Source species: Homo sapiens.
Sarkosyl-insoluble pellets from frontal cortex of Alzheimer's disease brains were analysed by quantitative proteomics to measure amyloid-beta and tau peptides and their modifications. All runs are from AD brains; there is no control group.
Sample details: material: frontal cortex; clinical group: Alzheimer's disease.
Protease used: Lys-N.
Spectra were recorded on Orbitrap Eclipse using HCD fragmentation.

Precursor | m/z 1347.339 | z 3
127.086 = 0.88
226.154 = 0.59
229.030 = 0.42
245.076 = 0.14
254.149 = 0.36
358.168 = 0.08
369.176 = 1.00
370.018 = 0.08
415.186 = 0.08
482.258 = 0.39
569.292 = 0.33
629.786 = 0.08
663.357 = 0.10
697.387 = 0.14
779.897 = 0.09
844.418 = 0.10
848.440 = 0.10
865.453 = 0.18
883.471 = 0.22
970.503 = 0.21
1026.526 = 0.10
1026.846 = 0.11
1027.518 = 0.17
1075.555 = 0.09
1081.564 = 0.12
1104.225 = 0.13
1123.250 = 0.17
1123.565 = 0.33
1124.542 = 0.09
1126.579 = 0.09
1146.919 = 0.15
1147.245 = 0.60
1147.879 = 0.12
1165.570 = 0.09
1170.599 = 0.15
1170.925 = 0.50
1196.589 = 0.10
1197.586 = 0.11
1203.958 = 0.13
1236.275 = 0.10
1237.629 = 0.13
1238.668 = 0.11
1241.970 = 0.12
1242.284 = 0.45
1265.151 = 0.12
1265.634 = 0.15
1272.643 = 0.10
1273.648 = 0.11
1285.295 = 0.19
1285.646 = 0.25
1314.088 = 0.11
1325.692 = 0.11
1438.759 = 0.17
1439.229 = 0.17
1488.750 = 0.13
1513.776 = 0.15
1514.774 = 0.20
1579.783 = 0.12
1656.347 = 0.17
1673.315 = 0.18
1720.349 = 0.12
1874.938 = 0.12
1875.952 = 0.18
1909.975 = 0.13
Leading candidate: (+57.02)-PVDLSKWSGPLSLQEVDEQPQHPLHVTYAGAAVDELG, 40%
Neutral mass: 4038.995 Da
Matched peaks: 127.086 (a1), 226.154 (a2), 254.149 (b2), 369.176 (b3), 415.186 (y4-H2O), 482.258 (b4), 569.292 (b5), 697.387 (b6), 865.453 (b7-H2O), 883.471 (b7), 970.503 (b8), 1027.518 (b9), 1165.570 (y12), 1874.938 (y18), 1875.952 (y18 13C)